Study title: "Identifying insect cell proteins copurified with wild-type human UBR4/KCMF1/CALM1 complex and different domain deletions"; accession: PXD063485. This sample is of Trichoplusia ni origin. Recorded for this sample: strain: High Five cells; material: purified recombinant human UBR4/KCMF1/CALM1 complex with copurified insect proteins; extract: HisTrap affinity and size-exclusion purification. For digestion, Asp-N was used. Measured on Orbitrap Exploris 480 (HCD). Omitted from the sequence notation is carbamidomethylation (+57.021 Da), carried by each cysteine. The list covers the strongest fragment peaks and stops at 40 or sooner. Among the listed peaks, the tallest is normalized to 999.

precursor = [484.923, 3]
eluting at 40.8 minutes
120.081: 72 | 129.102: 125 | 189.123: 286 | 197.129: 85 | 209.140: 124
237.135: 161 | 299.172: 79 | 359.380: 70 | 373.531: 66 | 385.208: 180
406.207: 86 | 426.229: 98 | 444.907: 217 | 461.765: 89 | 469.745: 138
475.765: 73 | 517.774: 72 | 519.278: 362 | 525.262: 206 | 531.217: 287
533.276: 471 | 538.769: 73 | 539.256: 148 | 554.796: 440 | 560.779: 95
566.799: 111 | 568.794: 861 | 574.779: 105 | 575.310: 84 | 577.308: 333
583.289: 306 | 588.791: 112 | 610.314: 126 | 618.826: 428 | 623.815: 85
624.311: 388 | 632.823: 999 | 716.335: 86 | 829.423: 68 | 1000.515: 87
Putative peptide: DSRGDGKIHVAQIG - 0.90
Modifications: none | Elemental formula: C60H101N21O21 | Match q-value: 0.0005 | Protein match: Myosin-2 essential light chain isoform X1 (LOC113506308, A0A7E5WVS6) | Species: Trichoplusia ni | Order not fixed by the main ion series: D1-D5, G6-K7, H9-V10, I13-G14
Explained peaks:
120.081: 72 [?] | 129.102: 125 [?] | 189.123: 286 [y(2)] | 197.129: 85 [?] | 209.140: 124 [internal HV-CO]
237.135: 161 [internal HV] | 299.172: 79 [y(3)-H2O] | 359.380: 70 [?] | 373.531: 66 [?] | 385.208: 180 [?]
406.207: 86 [b(8)-H2O(2+)] | 426.229: 98 [?] | 444.907: 217 [?] | 461.765: 89 [?] | 469.745: 138 [?]
475.765: 73 [?] | 517.774: 72 [?] | 519.278: 362 [?] | 525.262: 206 [?] | 531.217: 287 [b(5)]
533.276: 471 [b(10)(2+)] | 538.769: 73 [?] | 539.256: 148 [?] | 554.796: 440 [?] | 560.779: 95 [?]
566.799: 111 [?] | 568.794: 861 [b(11)(2+)] | 574.779: 105 [?] | 575.310: 84 [?] | 577.308: 333 [?]
583.289: 306 [?] | 588.791: 112 [?] | 610.314: 126 [?] | 618.826: 428 [?] | 623.815: 85 [b(12)-H2O(2+)]
624.311: 388 [b(12)-NH3(2+)] | 632.823: 999 [b(12)(2+)] | 716.335: 86 [b(7)] | 829.423: 68 [b(8)] | 1000.515: 87 [?]